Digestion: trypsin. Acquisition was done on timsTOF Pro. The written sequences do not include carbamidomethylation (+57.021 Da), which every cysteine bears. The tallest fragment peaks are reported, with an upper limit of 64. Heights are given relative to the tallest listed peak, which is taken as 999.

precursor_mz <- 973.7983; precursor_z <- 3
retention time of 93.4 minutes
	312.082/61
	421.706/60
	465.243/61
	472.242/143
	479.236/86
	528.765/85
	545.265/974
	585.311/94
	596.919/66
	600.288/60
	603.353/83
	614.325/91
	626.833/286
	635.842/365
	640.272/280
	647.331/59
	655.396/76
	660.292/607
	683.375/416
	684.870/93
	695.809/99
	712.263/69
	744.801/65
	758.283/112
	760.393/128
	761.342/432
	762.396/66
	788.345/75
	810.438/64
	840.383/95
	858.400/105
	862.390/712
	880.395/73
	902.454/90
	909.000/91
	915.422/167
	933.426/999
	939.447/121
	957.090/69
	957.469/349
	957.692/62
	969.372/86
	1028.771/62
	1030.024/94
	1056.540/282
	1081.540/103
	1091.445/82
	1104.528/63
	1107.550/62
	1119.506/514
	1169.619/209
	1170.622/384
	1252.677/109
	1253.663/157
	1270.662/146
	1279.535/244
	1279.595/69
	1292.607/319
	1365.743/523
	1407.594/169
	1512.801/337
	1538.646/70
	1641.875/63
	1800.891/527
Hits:
1. ILGM(ox)TDPNVVLTLEQCWATTDPTGDR (99%)
Mods: oxidation on M4; Molecular formula: C124H199N33O44S2; Theoretical neutral mass: 2918.3790 Da; Mass error: -2.0 ppm; Cleavages seen: 13 of 25; Observed mass: 2918.373 Da; Residues whose order the peaks leave open: I1-N8, L13-E14, P22-R26
Peak labels:
933.426,y9
545.265,y5
862.390,y8
660.292,y6
1800.891,b16
1365.743,b13-H2O
1119.506,y10
761.342,y7
957.469,b9
1512.801,b14
1056.540,b10
640.272,y11^2+
1279.535,y11
1169.619,b11
1407.594,y12
915.422,y9-H2O
1270.662,b12
472.242,int TLEQ
858.400,b8
840.383,b8-H2O